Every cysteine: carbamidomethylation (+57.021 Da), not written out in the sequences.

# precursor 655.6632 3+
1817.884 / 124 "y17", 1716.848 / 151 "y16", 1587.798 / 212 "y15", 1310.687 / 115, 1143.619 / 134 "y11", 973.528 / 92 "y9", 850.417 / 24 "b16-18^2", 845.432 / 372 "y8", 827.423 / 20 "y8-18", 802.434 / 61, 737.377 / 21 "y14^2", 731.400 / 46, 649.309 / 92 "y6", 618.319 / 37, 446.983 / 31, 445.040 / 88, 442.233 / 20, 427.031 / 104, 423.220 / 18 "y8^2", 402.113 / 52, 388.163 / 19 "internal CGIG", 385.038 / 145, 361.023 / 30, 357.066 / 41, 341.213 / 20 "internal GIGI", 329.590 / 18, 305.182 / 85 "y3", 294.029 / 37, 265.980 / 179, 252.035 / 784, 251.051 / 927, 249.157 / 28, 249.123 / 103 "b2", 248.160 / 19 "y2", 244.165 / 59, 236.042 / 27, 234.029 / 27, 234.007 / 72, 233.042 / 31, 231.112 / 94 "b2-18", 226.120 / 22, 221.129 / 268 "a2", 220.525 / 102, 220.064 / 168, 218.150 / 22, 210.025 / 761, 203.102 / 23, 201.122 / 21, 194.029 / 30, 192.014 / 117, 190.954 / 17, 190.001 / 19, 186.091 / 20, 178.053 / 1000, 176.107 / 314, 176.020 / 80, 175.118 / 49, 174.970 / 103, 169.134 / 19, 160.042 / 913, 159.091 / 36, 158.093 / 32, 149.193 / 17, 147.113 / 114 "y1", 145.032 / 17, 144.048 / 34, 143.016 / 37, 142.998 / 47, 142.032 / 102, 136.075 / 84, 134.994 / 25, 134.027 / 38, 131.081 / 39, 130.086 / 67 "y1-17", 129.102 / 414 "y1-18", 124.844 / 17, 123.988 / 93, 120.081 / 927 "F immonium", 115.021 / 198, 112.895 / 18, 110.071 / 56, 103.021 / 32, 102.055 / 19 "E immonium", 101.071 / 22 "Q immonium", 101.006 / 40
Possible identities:
1. FTENCGIGIKPVSQEGTK [99%]
Mods: only the fixed ones
Chemical formula: C84H137N23O29S
Calculated monoisotopic mass: 1963.9673 Da
Intensity explained: 31%
Backbone bonds with an ion: 11 of 17

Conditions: Proteins were proteolysed with trypsin. The spectra were recorded on Orbitrap Fusion. Fragment peaks have been charge-reduced to 1+ wherever their charge could be determined.